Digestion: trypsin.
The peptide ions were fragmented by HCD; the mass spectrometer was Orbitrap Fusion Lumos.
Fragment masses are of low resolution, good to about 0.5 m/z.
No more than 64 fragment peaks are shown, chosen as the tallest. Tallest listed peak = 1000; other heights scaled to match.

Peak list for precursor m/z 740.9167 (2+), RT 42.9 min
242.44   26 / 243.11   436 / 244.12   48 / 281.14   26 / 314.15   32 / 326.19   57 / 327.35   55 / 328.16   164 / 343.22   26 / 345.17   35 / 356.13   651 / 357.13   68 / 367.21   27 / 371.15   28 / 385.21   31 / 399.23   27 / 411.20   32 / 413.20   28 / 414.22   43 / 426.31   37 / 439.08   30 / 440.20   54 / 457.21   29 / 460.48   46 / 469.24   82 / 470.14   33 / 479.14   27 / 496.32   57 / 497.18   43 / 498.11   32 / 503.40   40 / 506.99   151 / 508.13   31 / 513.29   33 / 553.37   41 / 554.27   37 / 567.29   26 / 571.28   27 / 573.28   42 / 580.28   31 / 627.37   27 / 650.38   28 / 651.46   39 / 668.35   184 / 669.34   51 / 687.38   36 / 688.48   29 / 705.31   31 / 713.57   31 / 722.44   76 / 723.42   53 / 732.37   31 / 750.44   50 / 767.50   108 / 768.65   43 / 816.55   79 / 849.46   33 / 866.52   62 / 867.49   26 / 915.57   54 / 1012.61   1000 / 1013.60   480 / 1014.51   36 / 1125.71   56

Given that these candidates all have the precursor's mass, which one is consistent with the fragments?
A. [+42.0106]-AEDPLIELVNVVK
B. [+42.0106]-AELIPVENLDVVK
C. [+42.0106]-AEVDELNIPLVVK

Choice B, [+42.0106]-AELIPVENLDVVK.

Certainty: near certain
Ions assigned:
ion	m/z
b2	243.11
a3	328.16
b3	356.13
b3 iso1	357.13
b4	469.24
b4 iso1	470.14
y9^2	506.99
y6	687.38
y7	816.55
y8	915.57
y9	1012.61
y9 iso1	1013.60
y10	1125.71